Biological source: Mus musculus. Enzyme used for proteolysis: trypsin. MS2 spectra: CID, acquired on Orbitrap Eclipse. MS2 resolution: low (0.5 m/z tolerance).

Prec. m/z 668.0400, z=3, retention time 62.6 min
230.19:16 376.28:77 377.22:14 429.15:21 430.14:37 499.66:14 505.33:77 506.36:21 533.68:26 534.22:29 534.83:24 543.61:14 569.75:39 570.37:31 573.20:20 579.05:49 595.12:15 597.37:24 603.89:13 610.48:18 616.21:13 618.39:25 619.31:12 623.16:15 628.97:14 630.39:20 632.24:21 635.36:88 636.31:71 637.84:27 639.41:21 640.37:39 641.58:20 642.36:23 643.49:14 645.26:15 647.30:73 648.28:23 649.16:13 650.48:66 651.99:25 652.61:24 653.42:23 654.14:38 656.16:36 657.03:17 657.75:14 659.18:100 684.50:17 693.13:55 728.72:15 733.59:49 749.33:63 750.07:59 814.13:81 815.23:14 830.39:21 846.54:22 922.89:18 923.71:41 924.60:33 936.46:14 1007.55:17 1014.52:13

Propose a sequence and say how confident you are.
[TMT6plex]-AEQTPELSALDLEK[TMT6plex]
Estimated confidence: firm

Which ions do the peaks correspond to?
659.18 b4, 635.36 b10++, 814.13 b13++, 376.28 y1, 505.33 y2, 749.33 b12++, 693.13 b11++, 579.05 b9++, 733.59 y4, 430.14 b2, 618.39 y3, 642.36 b4-NH3, 846.54 y5, 506.36 y2 isotope, 377.22 y1 isotope, 543.61 b8++, 499.66 b7++, 619.31 y3 isotope

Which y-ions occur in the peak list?
y1, y2, y3, y4 and y5.

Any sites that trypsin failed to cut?
There are none.

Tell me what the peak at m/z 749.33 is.
m/z 749.33 = b12++; the first 12 residues (AEQTPELSALDL), charge 2+.

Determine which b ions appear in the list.
b2, b4, b7, b8, b9, b10, b11, b12 and b13.